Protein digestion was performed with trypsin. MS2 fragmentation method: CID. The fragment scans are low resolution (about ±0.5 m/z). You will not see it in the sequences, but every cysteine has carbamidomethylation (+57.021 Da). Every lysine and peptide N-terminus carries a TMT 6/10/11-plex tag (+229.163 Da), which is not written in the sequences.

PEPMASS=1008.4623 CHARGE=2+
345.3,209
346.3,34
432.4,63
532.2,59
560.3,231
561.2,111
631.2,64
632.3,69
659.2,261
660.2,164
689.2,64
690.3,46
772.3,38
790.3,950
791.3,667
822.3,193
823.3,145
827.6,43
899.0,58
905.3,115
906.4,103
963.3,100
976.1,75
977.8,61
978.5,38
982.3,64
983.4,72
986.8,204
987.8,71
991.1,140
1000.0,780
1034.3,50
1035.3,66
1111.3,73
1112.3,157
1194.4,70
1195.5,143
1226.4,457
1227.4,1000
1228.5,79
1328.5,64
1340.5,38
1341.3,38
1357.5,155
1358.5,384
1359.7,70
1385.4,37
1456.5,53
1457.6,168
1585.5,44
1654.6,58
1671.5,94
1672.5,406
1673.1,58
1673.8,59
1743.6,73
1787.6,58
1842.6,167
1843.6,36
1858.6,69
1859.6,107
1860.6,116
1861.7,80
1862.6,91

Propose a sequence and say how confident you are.
DSQVYCEDTGGTEAVR
Estimated probability: 99%

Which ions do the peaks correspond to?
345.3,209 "y3 or b1"
346.3,34 "?"
432.4,63 "?"
532.2,59 "a3"
560.3,231 "b3"
561.2,111 "b3 13C"
631.2,64 "a4"
632.3,69 "y6"
659.2,261 "b4"
660.2,164 "?"
689.2,64 "y7"
690.3,46 "?"
772.3,38 "y8-H2O"
790.3,950 "y8"
791.3,667 "?"
822.3,193 "b5"
823.3,145 "?"
827.6,43 "?"
899.0,58 "?"
905.3,115 "y9"
906.4,103 "?"
963.3,100 "?"
976.1,75 "?"
977.8,61 "?"
978.5,38 "?"
982.3,64 "b6"
983.4,72 "?"
986.8,204 "?"
987.8,71 "?"
991.1,140 "?"
1000.0,780 "?"
1034.3,50 "y10"
1035.3,66 "?"
1111.3,73 "b7"
1112.3,157 "?"
1194.4,70 "y11"
1195.5,143 "?"
1226.4,457 "b8"
1227.4,1000 "?"
1228.5,79 "?"
1328.5,64 "?"
1340.5,38 "y12-NH3"
1341.3,38 "y12-NH3 13C"
1357.5,155 "y12"
1358.5,384 "?"
1359.7,70 "?"
1385.4,37 "?"
1456.5,53 "y13"
1457.6,168 "?"
1585.5,44 "?"
1654.6,58 "?"
1671.5,94 "y15 or b13"
1672.5,406 "?"
1673.1,58 "?"
1673.8,59 "?"
1743.6,73 "?"
1787.6,58 "?"
1842.6,167 "?"
1843.6,36 "?"
1858.6,69 "?"
1859.6,107 "?"
1860.6,116 "?"
1861.7,80 "?"
1862.6,91 "?"

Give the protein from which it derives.
Non-lysosomal glucosylceramidase (Gba2, Q69ZF3), residues 17 to 32.